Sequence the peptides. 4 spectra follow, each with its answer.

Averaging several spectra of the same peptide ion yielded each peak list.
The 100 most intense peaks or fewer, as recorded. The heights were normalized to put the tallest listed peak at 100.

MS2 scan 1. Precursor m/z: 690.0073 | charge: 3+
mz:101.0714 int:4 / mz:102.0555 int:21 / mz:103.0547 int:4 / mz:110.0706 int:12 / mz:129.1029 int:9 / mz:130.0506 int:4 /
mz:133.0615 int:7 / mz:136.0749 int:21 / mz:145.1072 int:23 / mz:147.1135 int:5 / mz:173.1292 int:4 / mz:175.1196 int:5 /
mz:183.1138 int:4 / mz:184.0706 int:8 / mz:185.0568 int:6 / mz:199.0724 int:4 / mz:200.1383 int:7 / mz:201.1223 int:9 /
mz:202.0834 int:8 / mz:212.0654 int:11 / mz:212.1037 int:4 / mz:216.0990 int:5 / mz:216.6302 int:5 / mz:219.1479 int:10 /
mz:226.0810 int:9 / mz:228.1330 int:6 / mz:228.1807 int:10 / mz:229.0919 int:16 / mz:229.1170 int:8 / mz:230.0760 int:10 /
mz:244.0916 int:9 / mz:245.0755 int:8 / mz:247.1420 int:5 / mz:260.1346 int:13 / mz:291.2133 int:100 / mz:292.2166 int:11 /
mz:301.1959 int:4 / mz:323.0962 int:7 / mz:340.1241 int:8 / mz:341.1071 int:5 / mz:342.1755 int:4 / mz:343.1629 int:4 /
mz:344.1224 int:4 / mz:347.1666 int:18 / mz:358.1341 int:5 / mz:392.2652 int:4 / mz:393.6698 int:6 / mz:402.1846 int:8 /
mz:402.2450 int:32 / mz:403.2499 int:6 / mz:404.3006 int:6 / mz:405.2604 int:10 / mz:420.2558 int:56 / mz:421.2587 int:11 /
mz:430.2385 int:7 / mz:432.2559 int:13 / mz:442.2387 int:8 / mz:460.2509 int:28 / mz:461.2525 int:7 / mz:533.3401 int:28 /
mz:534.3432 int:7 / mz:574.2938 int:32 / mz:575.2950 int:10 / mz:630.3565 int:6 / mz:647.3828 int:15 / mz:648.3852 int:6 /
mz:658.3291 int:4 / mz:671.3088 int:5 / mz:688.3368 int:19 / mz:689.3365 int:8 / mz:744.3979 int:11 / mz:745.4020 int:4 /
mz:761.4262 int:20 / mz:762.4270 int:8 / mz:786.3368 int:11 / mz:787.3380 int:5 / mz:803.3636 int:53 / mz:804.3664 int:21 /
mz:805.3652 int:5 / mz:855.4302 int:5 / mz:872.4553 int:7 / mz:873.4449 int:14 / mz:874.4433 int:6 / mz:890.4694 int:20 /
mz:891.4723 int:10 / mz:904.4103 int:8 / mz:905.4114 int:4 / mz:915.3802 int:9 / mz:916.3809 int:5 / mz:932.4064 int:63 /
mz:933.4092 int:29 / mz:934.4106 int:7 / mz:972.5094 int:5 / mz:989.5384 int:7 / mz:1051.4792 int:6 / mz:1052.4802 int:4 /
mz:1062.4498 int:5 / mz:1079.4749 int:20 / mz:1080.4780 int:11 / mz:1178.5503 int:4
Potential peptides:
1. [+144.1021]-DSLNNDEFVENNLEK[+144.1021] (99%)
Bond coverage: 14 of 14
Fragment ions: {"102.0555": "immonium E", "145.1072": "whole tag", "173.1292": "internal SL-CO", "183.1138": "internal SL-H2O", "200.1383": "internal LN-CO", "201.1223": "internal SL", "202.0834": "internal ND-CO", "216.0990": "internal EN-CO", "219.1479": "internal FV-CO", "226.0810": "internal EN-H2O", "228.1330": "internal LN", "229.0919": "internal NN", "229.1170": "internal VE", "230.0760": "internal ND", "244.0916": "internal EN", "245.0755": "internal DE", "247.1420": "internal FV", "260.1346": "b(1)+", "291.2133": "y(1)+", "292.2166": "y(1)+ isotope", "340.1241": "internal ENN-H2O", "342.1755": "internal LNN", "343.1629": "internal VEN", "344.1224": "internal NND", "347.1666": "b(2)+", "358.1341": "internal ENN", "402.2450": "y(2)-H2O+", "403.2499": "y(2)-H2O+ isotope", "420.2558": "y(2)+", "421.2587": "y(2)+ isotope", "432.2559": "a(3)+", "442.2387": "b(3)-H2O+", "460.2509": "b(3)+", "461.2525": "b(3)+ isotope", "533.3401": "y(3)+", "534.3432": "y(3)+ isotope", "574.2938": "b(4)+", "575.2950": "b(4)+ isotope", "630.3565": "y(4)-NH3+", "647.3828": "y(4)+", "648.3852": "y(4)+ isotope", "671.3088": "b(5)-NH3+", "688.3368": "b(5)+", "689.3365": "b(5)+ isotope", "744.3979": "y(5)-NH3+", "745.4020": "y(5)-NH3+ isotope", "761.4262": "y(5)+", "762.4270": "y(5)+ isotope", "786.3368": "b(6)-NH3+", "787.3380": "b(6)-NH3+ isotope", "803.3636": "b(6)+", "804.3664": "b(6)+ isotope", "805.3652": "b(6)+ 2nd isotope", "872.4553": "y(6)-H2O+", "873.4449": "y(6)-NH3+", "874.4433": "y(6)-NH3+ isotope", "890.4694": "y(6)+", "891.4723": "y(6)+ isotope", "904.4103": "a(7)+", "905.4114": "a(7)+ isotope", "915.3802": "b(7)-NH3+", "916.3809": "b(7)-NH3+ isotope", "932.4064": "b(7)+", "933.4092": "b(7)+ isotope", "934.4106": "b(7)+ 2nd isotope", "972.5094": "y(7)-NH3+", "989.5384": "y(7)+", "1051.4792": "a(8)+", "1052.4802": "a(8)+ isotope", "1062.4498": "b(8)-NH3+", "1079.4749": "b(8)+", "1080.4780": "b(8)+ isotope", "1178.5503": "b(9)+"}

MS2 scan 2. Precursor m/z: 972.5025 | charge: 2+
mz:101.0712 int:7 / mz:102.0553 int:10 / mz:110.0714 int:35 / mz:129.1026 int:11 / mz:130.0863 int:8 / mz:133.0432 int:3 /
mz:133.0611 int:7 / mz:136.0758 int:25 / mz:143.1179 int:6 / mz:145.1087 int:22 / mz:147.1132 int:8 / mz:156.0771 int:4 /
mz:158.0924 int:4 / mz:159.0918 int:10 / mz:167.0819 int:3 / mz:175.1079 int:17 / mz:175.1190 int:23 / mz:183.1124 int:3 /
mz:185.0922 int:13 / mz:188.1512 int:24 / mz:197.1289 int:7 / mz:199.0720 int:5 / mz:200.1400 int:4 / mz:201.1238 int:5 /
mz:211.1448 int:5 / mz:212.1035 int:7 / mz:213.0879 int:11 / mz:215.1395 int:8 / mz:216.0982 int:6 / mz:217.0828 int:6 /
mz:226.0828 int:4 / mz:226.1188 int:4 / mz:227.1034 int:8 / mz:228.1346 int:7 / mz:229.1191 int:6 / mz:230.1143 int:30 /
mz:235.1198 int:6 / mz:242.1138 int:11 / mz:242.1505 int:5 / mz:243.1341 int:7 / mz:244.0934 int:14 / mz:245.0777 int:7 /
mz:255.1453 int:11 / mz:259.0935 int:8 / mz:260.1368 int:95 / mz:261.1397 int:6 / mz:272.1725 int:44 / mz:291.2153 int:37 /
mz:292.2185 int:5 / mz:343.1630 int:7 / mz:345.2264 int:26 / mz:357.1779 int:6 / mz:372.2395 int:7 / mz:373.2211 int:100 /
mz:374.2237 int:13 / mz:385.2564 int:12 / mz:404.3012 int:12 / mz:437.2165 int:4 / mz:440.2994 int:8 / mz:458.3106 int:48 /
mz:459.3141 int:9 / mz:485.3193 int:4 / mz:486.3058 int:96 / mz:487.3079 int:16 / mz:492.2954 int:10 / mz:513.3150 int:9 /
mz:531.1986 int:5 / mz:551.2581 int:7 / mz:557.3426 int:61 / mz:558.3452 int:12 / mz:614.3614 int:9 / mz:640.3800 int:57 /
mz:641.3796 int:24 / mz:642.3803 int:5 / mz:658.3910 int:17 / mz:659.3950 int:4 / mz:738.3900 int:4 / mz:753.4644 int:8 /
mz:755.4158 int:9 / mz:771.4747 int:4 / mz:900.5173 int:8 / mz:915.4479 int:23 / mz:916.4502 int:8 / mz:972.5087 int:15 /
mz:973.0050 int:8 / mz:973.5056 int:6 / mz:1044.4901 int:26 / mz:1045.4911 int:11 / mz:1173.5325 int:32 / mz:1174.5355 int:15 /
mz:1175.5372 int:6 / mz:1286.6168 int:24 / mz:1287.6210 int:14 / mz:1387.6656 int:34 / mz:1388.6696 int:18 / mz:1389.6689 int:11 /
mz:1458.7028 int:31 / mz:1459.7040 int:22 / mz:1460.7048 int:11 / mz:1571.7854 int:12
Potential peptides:
1. [+144.1021]-DLLATLEEC[+57.0215]NQQIPR (99%)
Bond coverage: 13 of 14
Fragment ions: {"101.0712": "immonium Q", "102.0553": "immonium E", "133.0432": "immonium C(cam)", "145.1087": "whole tag", "158.0924": "y(1)-NH3+", "175.1190": "y(1)+", "197.1289": "internal TL-H2O", "211.1448": "internal IP", "215.1395": "internal TL", "242.1505": "internal QI", "243.1341": "internal LE", "255.1453": "y(2)-NH3+", "259.0935": "internal EE", "260.1368": "b(1)+", "261.1397": "b(1)+ isotope", "272.1725": "y(2)+", "345.2264": "a(2)+", "373.2211": "b(2)+", "374.2237": "b(2)+ isotope", "385.2564": "y(3)+", "458.3106": "a(3)+", "459.3141": "a(3)+ isotope", "486.3058": "b(3)+", "487.3079": "b(3)+ isotope", "513.3150": "y(4)+", "531.1986": "internal C[+57.0215]NQQ", "557.3426": "b(4)+", "558.3452": "b(4)+ isotope", "640.3800": "b(5)-H2O+", "641.3796": "b(5)-H2O+ isotope", "642.3803": "b(5)-H2O+ 2nd isotope", "658.3910": "b(5)+", "659.3950": "b(5)+ isotope", "738.3900": "y(6)-NH3+", "753.4644": "b(6)-H2O+", "755.4158": "y(6)+", "771.4747": "b(6)+", "900.5173": "b(7)+", "915.4479": "y(7)+", "916.4502": "y(7)+ isotope", "972.5087": "precursor++", "973.0050": "precursor++ isotope", "973.5056": "precursor++ 2nd isotope", "1044.4901": "y(8)+", "1045.4911": "y(8)+ isotope", "1173.5325": "y(9)+", "1174.5355": "y(9)+ isotope", "1175.5372": "y(9)+ 2nd isotope", "1286.6168": "y(10)+", "1287.6210": "y(10)+ isotope", "1387.6656": "y(11)+", "1388.6696": "y(11)+ isotope", "1389.6689": "y(11)+ 2nd isotope", "1458.7028": "y(12)+", "1459.7040": "y(12)+ isotope", "1460.7048": "y(12)+ 2nd isotope", "1571.7854": "y(13)+"}

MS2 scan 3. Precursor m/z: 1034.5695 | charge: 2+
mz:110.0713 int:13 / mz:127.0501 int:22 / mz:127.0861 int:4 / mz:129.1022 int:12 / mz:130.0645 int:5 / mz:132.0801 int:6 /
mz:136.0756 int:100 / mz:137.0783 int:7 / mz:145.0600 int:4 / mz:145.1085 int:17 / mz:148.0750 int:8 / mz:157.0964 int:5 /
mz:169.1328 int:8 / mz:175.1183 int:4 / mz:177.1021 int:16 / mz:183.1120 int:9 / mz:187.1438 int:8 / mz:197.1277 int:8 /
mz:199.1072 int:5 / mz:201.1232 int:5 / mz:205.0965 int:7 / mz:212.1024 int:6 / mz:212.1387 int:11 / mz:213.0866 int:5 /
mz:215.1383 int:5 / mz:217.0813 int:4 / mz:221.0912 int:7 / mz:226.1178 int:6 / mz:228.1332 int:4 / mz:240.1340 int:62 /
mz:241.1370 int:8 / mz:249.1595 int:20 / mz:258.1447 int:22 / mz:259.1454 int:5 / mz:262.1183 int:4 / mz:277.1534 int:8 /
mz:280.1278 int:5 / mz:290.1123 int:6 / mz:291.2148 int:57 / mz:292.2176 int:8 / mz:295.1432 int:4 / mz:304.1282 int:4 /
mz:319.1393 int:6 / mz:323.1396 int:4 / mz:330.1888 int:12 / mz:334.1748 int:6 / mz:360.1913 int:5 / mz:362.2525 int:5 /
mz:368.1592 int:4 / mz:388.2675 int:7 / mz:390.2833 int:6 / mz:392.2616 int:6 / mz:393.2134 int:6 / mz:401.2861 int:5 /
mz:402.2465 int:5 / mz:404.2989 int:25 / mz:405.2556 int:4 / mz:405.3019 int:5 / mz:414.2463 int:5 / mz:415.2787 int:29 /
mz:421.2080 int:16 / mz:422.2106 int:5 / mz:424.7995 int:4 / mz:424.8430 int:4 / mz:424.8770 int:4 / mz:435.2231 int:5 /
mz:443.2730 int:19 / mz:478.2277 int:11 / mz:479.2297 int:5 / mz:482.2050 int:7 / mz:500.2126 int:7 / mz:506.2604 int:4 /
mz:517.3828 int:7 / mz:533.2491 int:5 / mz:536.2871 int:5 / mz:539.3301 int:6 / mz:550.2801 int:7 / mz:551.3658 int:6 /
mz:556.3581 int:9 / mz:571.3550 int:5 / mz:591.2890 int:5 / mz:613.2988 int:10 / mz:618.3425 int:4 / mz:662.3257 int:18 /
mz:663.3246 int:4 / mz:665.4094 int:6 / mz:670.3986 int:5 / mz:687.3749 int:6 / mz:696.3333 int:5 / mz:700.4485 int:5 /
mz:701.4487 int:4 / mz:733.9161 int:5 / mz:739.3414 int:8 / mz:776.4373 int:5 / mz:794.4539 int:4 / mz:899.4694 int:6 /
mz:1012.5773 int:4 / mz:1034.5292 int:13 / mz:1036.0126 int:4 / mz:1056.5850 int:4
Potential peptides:
1. [+144.1021]-ANIINDNIVYENFIK[+144.1021] (99%)
Bond coverage: 11 of 14
Fragment ions: {"136.0756": "immonium Y", "137.0783": "immonium Y isotope", "145.1085": "whole tag", "291.2148": "y(1)+", "292.2176": "y(1)+ isotope", "330.1888": "b(2)+", "404.2989": "y(2)+", "405.3019": "y(2)+ isotope", "415.2787": "a(3)+", "443.2730": "b(3)+", "539.3301": "b(4)-NH3+", "551.3658": "y(3)+", "556.3581": "b(4)+", "665.4094": "y(4)+", "670.3986": "b(5)+", "776.4373": "y(5)-H2O+", "794.4539": "y(5)+", "899.4694": "b(7)+", "1056.5850": "y(7)+"}

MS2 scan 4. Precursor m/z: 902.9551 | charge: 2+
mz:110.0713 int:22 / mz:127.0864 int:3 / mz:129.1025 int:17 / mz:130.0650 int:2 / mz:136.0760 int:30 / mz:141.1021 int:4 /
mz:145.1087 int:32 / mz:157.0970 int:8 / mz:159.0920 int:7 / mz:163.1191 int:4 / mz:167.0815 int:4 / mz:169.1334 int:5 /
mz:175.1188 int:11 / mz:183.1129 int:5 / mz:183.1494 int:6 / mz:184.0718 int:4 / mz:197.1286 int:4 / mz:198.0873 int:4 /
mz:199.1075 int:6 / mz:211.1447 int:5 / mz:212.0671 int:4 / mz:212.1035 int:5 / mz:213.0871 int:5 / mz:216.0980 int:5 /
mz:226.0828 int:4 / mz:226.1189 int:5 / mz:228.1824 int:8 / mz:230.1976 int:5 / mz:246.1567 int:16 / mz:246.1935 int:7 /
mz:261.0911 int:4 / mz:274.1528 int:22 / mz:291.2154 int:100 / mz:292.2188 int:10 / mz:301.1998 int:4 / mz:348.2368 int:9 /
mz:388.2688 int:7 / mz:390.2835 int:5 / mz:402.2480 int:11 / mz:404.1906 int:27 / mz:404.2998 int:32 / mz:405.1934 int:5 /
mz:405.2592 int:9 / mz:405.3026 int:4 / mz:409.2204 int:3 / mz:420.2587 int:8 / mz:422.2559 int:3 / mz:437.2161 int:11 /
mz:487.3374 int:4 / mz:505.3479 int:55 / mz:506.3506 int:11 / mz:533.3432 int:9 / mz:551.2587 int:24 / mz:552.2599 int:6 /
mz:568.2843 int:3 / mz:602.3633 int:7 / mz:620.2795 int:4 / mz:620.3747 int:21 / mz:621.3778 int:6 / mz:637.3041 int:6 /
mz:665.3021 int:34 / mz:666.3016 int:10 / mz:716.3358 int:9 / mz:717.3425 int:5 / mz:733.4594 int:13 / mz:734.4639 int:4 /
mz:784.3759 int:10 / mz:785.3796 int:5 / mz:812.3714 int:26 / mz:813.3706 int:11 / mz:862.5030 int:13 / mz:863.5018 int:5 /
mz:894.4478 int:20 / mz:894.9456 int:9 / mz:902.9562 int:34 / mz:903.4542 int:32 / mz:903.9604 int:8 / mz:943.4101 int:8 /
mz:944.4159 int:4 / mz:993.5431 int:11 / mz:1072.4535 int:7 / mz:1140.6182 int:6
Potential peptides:
1. [+144.1021]-EYNNFMELDTLK[+144.1021] (99%)
Bond coverage: 11 of 11
Fragment ions: {"136.0760": "immonium Y", "145.1087": "whole tag", "246.1567": "a(1)+", "261.0911": "internal ME", "274.1528": "b(1)+", "291.2154": "y(1)+", "292.2188": "y(1)+ isotope", "404.2998": "y(2)+", "405.3026": "y(2)+ isotope", "409.2204": "a(2)+", "437.2161": "b(2)+", "487.3374": "y(3)-H2O+", "505.3479": "y(3)+", "506.3506": "y(3)+ isotope", "551.2587": "b(3)+", "552.2599": "b(3)+ isotope", "602.3633": "y(4)-H2O+", "620.3747": "y(4)+", "621.3778": "y(4)+ isotope", "637.3041": "a(4)+", "665.3021": "b(4)+", "666.3016": "b(4)+ isotope", "733.4594": "y(5)+", "734.4639": "y(5)+ isotope", "784.3759": "a(5)+", "785.3796": "a(5)+ isotope", "812.3714": "b(5)+", "813.3706": "b(5)+ isotope", "862.5030": "y(6)+", "863.5018": "y(6)+ isotope", "894.4478": "precursor-NH3++", "894.9456": "precursor-NH3++ isotope", "902.9562": "precursor++", "903.4542": "precursor++ isotope", "903.9604": "precursor++ 2nd isotope", "943.4101": "b(6)+", "944.4159": "b(6)+ isotope", "993.5431": "y(7)+", "1072.4535": "b(7)+", "1140.6182": "y(8)+"}

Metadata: The sample was taken from Plasmodium falciparum. Peptide fragmentation: HCD.